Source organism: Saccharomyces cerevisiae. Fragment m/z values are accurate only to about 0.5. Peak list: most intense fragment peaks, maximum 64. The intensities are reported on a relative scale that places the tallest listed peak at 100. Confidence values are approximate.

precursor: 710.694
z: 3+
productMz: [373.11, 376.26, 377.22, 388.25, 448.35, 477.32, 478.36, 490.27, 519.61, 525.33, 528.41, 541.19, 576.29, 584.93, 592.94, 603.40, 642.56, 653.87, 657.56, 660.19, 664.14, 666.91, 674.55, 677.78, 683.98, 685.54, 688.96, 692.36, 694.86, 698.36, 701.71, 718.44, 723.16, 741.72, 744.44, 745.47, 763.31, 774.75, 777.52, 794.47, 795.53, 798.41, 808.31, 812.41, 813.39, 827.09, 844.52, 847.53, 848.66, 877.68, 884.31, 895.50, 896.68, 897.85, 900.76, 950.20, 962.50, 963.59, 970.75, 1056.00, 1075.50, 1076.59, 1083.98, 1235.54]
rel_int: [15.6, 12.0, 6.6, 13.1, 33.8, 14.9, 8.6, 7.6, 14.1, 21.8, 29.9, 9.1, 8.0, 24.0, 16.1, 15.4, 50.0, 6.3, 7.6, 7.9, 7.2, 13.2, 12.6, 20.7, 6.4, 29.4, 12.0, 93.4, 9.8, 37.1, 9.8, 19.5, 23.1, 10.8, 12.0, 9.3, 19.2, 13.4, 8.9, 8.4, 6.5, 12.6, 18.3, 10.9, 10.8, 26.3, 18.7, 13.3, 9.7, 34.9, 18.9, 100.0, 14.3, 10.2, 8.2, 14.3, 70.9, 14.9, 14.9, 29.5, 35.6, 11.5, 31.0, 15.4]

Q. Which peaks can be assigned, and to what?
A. 388.25 y4, 525.33 y5, 798.41 y7, 895.50 y8, 448.35 y8^2+, 528.41 y9^2+, 584.93 y10^2+, 642.56 y11^2+, 877.68 y15^2+, 490.27 b2, 603.40 b3, 718.44 b4, 847.53 b5, 962.50 b6, 1075.50 b7, 1235.54 b8, 666.91 b9^2+, 900.76 b13^2+, 950.20 b14^2+, 794.47 b11-18^2+, 896.68 y8 isotope, 963.59 b6 isotope, 1076.59 b7 isotope

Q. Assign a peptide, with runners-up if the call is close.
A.
1) [+229.1629]-FLLDEDIC[+57.0215]PLC[+57.0215]HGVGR [near certain, 99%]

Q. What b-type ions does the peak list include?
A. b2, b3, b4, b5, b6, b7, b8, b9, b13 and b14.

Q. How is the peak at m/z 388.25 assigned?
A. That's y4 at m/z 388.25, in other words the last 4 residues (GVGR), charge 1+.

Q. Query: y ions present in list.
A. y4, y5, y7, y8, y9, y10, y11 and y15.

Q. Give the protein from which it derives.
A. Proline-rich protein HUA1 (HUA1, P40325), residues 175 to 190.